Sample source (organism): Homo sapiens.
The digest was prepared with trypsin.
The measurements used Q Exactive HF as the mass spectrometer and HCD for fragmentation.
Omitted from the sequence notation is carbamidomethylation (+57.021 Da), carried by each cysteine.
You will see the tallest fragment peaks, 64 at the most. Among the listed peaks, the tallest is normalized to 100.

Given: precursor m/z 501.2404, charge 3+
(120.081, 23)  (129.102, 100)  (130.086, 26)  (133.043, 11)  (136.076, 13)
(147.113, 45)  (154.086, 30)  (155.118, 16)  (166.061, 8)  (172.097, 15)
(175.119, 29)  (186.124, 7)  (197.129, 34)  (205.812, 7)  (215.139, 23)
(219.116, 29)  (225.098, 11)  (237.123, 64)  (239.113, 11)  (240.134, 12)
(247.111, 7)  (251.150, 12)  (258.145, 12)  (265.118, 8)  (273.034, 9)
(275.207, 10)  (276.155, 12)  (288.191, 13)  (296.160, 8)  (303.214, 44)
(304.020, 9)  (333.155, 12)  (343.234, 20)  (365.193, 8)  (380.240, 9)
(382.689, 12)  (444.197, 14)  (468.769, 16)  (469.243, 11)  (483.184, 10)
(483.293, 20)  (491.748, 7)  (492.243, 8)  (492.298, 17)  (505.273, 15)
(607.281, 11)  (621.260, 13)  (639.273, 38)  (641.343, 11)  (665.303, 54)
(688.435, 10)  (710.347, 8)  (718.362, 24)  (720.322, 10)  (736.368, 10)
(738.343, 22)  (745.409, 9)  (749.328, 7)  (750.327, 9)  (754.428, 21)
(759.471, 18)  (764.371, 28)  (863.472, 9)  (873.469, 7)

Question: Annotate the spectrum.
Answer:
- y1, 175.119
- y2, 303.214
- y4, 505.273
- y5, 665.303
- y5++, 333.155
- y6, 764.371
- y6++, 382.689
- b2, 239.113
- b4, 483.184
- b6, 639.273
- b7, 738.343
- b6-H2O, 621.260
- a7, 710.347
- imm. C(cam), 133.043

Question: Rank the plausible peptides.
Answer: HTEDVGVVCSDKR
Match confidence: 99%

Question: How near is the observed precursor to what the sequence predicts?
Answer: The calculated m/z comes out at 501.2403, for an error of +0.2 ppm.

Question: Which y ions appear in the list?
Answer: y1, y2, y4, y5 and y6.

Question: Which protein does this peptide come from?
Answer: Lysyl oxidase homolog 2 (LOXL2, Q9Y4K0), residues 150 to 162.

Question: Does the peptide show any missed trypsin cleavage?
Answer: The chain stayed uncut after K12, which makes 1.